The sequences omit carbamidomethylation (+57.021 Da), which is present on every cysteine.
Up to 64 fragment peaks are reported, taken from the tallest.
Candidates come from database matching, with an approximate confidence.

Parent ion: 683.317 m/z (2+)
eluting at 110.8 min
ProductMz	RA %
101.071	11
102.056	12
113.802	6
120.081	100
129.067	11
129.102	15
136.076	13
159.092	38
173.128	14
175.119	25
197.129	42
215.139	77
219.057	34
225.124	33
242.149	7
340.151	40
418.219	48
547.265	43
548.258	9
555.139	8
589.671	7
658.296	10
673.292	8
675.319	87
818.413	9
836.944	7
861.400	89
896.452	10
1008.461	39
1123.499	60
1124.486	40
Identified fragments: {"y1": 175.119, "y3": 418.219, "y4": 547.265, "y5": 675.319, "y6": 861.400, "y7": 1008.461, "y8": 1123.499, "y5-NH3": 658.296, "b2-H2O": 225.124, "b3-H2O": 340.151, "b5-H2O": 673.292, "a1": 102.056, "a2": 215.139, "Imm-Q": 101.071, "Imm-F": 120.081, "Imm-W": 159.092}
Suggested sequence: ELDFWQEGWR
ID confidence: firm, 99%
Runners-up: none
Formula: C64H84N16O18; Explained intensity: 76%; Species: Mus musculus; Measured neutral mass: 1364.619 Da

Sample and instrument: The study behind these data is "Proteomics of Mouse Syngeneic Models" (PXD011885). Taxonomy: Mus musculus. Lysis in 100 mM sodium carbonate; 20,000 g pellet as membrane fraction solubilised in RIPA; FASP digestion with trypsin/LysC; nano-LC C18 EASY-Spray column on Q Exactive, label-free (LFQ). Experimental condition: strain: LLCsr; tumor type: lung cancer; extract: membrane-enriched fraction. Proteolysis was carried out with trypsin. Spectra from Q Exactive, fragmentation method HCD.